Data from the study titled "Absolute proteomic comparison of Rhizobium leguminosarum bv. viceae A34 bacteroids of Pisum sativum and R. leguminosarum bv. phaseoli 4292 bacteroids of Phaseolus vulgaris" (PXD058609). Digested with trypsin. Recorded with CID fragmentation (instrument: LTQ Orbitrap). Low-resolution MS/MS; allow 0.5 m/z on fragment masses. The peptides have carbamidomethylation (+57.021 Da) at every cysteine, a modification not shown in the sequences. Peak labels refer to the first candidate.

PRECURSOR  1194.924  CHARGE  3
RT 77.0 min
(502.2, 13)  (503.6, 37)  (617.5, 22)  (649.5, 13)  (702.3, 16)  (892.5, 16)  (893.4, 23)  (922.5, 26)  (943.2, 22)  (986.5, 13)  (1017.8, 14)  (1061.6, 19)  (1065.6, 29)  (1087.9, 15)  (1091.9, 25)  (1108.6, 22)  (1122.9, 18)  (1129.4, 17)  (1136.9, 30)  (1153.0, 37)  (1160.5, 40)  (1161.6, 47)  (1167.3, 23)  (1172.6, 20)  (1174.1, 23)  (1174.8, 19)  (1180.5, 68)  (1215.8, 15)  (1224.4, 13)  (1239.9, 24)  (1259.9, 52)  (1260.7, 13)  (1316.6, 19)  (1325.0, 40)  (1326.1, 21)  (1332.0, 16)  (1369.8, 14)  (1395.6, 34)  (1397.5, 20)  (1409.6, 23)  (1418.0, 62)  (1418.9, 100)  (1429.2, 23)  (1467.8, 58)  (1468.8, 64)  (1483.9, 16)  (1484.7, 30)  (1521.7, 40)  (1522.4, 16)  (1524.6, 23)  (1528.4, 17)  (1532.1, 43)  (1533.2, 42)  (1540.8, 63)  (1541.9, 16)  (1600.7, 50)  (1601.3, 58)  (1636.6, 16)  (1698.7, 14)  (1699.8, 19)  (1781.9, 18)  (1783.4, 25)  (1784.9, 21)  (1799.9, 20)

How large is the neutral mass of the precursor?
3581.750 Da, calculated as (m/z − 1.00728) × 3.

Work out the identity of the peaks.
503.6  y4
617.5  y5
922.5  y8
1153.0  y10
1239.9  y11
1395.6  y13
892.5  y16++
943.2  y17++
1160.5  y21++
1224.4  y22++
1259.9  y23++
1325.0  y24++
1467.8  y26++
1600.7  y28++
1636.6  y29++
1161.6  y31+++
649.5  b6
1065.6  b9
1136.9  b10
1799.9  b16
1172.6  b21++
1483.9  b27++
1540.8  b28++
1532.1  b28-H2O++ or y27++

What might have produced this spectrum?
TPIAHEVWMAQSSFLTPYKGVSTEAYANPQMK 99%

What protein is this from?
Extracellular solute-binding protein (GFL91_22450, A0A8I2KH83, Rhizobium leguminosarum), residues 365 to 396.